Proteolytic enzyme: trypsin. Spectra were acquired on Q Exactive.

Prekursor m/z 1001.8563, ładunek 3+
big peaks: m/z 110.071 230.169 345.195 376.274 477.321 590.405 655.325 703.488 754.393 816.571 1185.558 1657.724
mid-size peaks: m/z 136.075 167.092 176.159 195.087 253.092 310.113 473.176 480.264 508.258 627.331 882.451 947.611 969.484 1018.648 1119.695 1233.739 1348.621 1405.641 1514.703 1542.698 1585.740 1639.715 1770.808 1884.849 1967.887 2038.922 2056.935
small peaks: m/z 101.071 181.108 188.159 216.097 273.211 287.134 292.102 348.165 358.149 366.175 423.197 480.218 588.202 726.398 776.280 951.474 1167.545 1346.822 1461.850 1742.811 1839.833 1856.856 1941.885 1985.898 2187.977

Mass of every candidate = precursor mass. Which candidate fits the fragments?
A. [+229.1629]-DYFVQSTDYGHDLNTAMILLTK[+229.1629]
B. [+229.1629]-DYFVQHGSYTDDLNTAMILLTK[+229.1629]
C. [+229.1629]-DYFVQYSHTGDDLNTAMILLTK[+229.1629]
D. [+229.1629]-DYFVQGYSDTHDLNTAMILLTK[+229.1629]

A, peptide [+229.1629]-DYFVQSTDYGHDLNTAMILLTK[+229.1629]. Matched b and y fragment ions: 27 for A, 23 for B, 23 for C and 24 for D.

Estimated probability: 99%
Assignments: 101.071 immonium Q; 110.071 immonium H; 136.075 immonium Y; 167.092 int(GH-CO); 195.087 int(GH); 216.097 int(QS); 230.169 intact tag; 253.092 int(HD); 287.134 int(NTA); 310.113 int(GHD); 345.195 b1; 358.149 int(YGH); 366.175 int(HDL); 376.274 y1; 423.197 int(GHDL); 473.176 int(DYGH); 477.321 y2; 480.218 int(HDLN); 480.264 a2; 508.258 b2; 590.405 y3; 627.331 a3; 655.325 b3; 703.488 y4; 726.398 a4; 754.393 b4; 816.571 y5; 882.451 b5; 947.611 y6; 951.474 b6-H2O; 969.484 b6; 1018.648 y7; 1119.695 y8; 1167.545 b8-H2O; 1185.558 b8; 1233.739 y9; 1346.822 y10; 1348.621 b9; 1405.641 b10; 1461.850 y11; 1514.703 a11; 1542.698 b11; 1639.715 b12-H2O; 1657.724 b12; 1742.811 a13; 1770.808 b13; 1856.856 a14; 1884.849 b14; 1967.887 b15-H2O; 1985.898 b15; 2038.922 b16-H2O; 2056.935 b16; 2187.977 b17